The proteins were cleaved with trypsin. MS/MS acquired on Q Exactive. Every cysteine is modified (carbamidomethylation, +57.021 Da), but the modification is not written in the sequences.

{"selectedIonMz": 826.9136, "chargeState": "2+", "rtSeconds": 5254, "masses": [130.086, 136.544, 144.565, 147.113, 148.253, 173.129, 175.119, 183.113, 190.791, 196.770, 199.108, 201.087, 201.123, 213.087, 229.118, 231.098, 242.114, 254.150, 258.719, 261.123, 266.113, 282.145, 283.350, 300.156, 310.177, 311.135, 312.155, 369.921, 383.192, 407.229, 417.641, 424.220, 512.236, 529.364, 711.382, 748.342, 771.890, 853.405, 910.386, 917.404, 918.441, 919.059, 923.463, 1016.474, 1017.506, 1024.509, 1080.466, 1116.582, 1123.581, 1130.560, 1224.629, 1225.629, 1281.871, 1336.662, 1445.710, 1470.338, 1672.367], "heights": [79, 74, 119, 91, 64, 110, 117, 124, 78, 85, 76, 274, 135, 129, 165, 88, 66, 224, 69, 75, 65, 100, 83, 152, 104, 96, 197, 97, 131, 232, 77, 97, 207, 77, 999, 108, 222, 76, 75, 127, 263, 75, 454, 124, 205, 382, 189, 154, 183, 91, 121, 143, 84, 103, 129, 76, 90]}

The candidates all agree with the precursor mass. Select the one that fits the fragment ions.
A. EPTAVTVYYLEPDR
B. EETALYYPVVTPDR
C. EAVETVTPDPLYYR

Choice C (EAVETVTPDPLYYR). A count of matched b and y ions gives 2 for A, 1 for B and 8 for C.

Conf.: confident
What each peak is:
y1	175.12
b2	201.09
b3-H2O	282.15
b3	300.16
b5-H2O	512.24
y5	711.38
y7	923.46
y8	1024.51
y9	1123.58
y10	1224.63
y10 13C	1225.63